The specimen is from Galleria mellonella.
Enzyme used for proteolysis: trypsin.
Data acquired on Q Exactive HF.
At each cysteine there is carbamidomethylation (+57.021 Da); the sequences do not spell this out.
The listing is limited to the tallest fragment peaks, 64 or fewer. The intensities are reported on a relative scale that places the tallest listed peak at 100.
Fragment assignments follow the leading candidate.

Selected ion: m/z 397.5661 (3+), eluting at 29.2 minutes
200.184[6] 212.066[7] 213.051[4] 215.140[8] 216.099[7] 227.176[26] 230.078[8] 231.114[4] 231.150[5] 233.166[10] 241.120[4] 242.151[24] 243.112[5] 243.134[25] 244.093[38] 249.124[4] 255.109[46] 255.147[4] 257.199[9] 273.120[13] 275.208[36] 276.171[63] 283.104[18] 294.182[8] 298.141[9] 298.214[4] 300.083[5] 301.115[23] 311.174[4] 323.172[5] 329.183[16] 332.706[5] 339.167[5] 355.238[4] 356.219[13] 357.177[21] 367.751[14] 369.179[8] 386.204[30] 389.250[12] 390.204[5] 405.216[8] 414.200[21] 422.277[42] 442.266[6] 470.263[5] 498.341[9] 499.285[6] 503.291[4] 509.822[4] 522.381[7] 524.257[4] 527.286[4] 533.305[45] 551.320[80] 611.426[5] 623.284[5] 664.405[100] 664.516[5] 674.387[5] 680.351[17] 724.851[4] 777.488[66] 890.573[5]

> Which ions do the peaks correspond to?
{"b3-H2O": 212.066, "b3-NH3": 213.051, "internal IE-CO": 215.140, "internal II": 227.176, "b3": 230.078, "internal GAI": 242.151, "internal IE": 243.134, "internal N[Deamidated]GA": 244.093, "y2-H2O": 257.199, "a4": 273.120, "y2": 275.208, "internal FK": 276.171, "b4-H2O": 283.104, "internal AII": 298.214, "b4": 301.115, "y5²⁺": 332.706, "internal IIE": 356.219, "internal N[Deamidated]GAI": 357.177, "a5": 386.204, "y6²⁺": 389.250, "internal IEF": 390.204, "internal EFK": 405.216, "b5": 414.200, "y3": 422.277, "a6": 499.285, "internal IIEF": 503.291, "y9²⁺": 509.822, "b6": 527.286, "y4-H2O": 533.305, "y4": 551.320, "y5": 664.405, "y6": 777.488, "y7": 890.573}

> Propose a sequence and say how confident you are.
1) GN[Deamidated]GAIIIEFKK [98%]

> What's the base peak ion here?
Assignment for m/z 664.405: y5, i.e. the last 5 residues (IEFKK), charge 1+.

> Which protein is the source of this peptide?
Apolipophorin isoform X1 (LOC113521068, A0A6J1X726), residues 1444 to 1454.

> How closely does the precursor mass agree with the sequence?
We calculate m/z 397.5642, so the error is +4.9 ppm.

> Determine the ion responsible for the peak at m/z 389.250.
mz=389.250; ion=y6²⁺; description=the last 6 residues (IIEFKK), charge 2+